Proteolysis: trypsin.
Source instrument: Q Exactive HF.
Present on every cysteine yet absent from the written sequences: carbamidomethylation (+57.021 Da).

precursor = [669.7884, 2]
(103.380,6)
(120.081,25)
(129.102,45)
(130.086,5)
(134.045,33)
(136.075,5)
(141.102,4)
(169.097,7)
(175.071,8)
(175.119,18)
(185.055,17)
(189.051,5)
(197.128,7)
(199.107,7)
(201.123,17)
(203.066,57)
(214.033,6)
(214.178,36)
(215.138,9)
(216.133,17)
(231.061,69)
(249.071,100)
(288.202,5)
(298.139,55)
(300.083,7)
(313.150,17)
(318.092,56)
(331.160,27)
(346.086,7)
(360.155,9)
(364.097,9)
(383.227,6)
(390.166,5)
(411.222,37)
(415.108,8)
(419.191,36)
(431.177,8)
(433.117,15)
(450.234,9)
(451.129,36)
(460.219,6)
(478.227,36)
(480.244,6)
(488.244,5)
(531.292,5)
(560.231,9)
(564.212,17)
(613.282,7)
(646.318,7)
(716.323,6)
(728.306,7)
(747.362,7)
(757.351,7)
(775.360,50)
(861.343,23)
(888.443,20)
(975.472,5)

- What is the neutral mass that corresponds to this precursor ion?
  The m/z less the proton mass (1.00728), all multiplied by 2, is 1337.562 Da.

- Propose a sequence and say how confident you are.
  - SKDFPAEISDDD - 0.99

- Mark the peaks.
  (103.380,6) ?
(120.081,25) imm(F)
(129.102,45) ?
(130.086,5) ?
(134.045,33) y1
(136.075,5) ?
(141.102,4) int. PA-CO
(169.097,7) int. PA
(175.071,8) int. SD-CO
(175.119,18) ?
(185.055,17) int. SD-H2O
(189.051,5) ?
(197.128,7) ?
(199.107,7) b2-NH3
(201.123,17) int. IS
(203.066,57) int. SD
(214.033,6) ?
(214.178,36) ?
(215.138,9) ?
(216.133,17) b2
(231.061,69) y2-H2O
(249.071,100) y2
(288.202,5) ?
(298.139,55) int. PAE
(300.083,7) int. SDD-H2O
(313.150,17) b3-H2O
(318.092,56) int. SDD
(331.160,27) b3
(346.086,7) y3-H2O
(360.155,9) int. DFP
(364.097,9) y3
(383.227,6) ?
(390.166,5) ?
(411.222,37) int. PAEI
(415.108,8) ?
(419.191,36) ?
(431.177,8) int. ISDD
(433.117,15) y4-H2O
(450.234,9) a4
(451.129,36) y4
(460.219,6) b4-H2O
(478.227,36) b4
(480.244,6) ?
(488.244,5) b9^2+
(531.292,5) ?
(560.231,9) ?
(564.212,17) y5
(613.282,7) int. PAEISD
(646.318,7) b6
(716.323,6) ?
(728.306,7) ?
(747.362,7) a7
(757.351,7) b7-H2O
(775.360,50) b7
(861.343,23) y8
(888.443,20) b8
(975.472,5) b9

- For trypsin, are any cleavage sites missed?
  Yes; the enzyme missed 1, after K2.

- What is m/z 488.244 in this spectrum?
  The ion b9^2+ accounts for m/z 488.244: the first 9 residues (SKDFPAEIS), charge 2+.

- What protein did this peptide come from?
  Uncharacterized protein (AWC38_SpisGene4534, A0A2B4SQ90), residues 226 to 237.